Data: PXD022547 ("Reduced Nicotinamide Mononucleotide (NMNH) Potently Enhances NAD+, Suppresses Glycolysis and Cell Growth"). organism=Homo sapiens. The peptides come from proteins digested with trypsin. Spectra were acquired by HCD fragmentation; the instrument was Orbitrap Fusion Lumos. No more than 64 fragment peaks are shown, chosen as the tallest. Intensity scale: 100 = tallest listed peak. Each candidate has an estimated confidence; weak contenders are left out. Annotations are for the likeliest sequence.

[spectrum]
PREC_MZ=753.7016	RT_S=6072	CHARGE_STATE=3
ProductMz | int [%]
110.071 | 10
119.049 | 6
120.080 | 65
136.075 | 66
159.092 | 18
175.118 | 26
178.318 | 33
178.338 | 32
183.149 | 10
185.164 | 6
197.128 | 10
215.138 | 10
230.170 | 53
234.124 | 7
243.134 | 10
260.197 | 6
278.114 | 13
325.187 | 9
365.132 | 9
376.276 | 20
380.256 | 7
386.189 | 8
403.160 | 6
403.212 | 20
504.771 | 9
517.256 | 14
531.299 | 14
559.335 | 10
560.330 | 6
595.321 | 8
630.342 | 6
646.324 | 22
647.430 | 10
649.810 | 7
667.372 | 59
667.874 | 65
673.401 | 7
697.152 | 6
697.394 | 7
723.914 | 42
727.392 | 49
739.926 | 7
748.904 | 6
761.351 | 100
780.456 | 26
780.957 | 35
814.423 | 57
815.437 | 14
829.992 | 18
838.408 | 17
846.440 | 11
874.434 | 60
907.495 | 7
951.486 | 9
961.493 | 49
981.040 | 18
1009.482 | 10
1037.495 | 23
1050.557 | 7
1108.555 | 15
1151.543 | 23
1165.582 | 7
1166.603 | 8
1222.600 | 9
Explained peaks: y1 +R = 175.118 | y3 +PM = 403.212 | y4 +N = 517.256 | y5 +L = 630.342 | y6 +P = 727.392 | y7 +S = 814.423 | y8 +F = 961.493 | y9 +F = 1108.555 | y10 +N = 1222.600 | b3 +[TMT6plex]-ATE = 531.299 | b4 +N[Deamidated] = 646.324 | b5 +D = 761.351 | b6 +I = 874.434 | b7 +Y = 1037.495 | b8 +N = 1151.543 | y3-NH3 = 386.189 | a6 = 846.440 | int YN = 278.114 | int PLN = 325.187 | immonium F = 120.080 | immonium Y = 136.075 | whole tag = 230.170
Plausible peptides:
1) [TMT6plex]-ATEN[Deamidated]DIYNFFSPLNPMR - 0.99
Elemental formula: C99[13C]4H152N23[15N]O31S; Calculated monoisotopic mass: 2258.0881 Da; Error: -2.3 ppm; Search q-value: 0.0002; Order taken from the database: A1-E3, P15-M16